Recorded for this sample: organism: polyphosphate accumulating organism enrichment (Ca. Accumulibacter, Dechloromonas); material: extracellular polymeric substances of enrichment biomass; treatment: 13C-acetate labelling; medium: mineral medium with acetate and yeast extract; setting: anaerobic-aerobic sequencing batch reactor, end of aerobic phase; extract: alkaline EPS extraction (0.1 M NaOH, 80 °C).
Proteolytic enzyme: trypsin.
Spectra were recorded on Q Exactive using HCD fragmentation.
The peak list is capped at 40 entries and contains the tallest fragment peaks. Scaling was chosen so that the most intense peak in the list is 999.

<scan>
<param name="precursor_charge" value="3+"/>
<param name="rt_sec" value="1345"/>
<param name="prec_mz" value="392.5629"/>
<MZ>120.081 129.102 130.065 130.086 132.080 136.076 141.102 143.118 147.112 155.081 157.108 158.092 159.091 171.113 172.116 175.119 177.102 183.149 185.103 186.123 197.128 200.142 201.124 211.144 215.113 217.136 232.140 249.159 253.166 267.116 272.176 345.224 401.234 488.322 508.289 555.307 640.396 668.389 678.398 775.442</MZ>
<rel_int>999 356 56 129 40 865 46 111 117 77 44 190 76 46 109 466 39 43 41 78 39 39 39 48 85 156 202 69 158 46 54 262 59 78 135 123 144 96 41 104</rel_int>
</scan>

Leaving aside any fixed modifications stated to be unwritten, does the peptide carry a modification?
No modification to report.

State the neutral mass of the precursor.
(m/z − 1.00728) × 3 = 1174.667 Da.

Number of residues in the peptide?
It has 10 residues.

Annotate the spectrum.
Y immonium at 136.076, int(GL-28) at 143.118, int(PG) at 155.081, y1-18 at 157.108, y1-17 at 158.092, int(GL) at 171.113, y1 at 175.119, b3(2+) at 201.124, y2-17 at 215.113, a2 at 217.136, y2 at 232.140, y3 at 345.224, b3 at 401.234, y4 at 508.289, b5 at 555.307, a6 at 640.396, b6 at 668.389, y6 at 678.398, y7 at 775.442

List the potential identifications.
* MIRPGLYLGR 99%

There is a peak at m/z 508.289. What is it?
That's y4 at m/z 508.289, in other words the last 4 residues (YLGR), charge 1+.

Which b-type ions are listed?
b3, b5 and b6.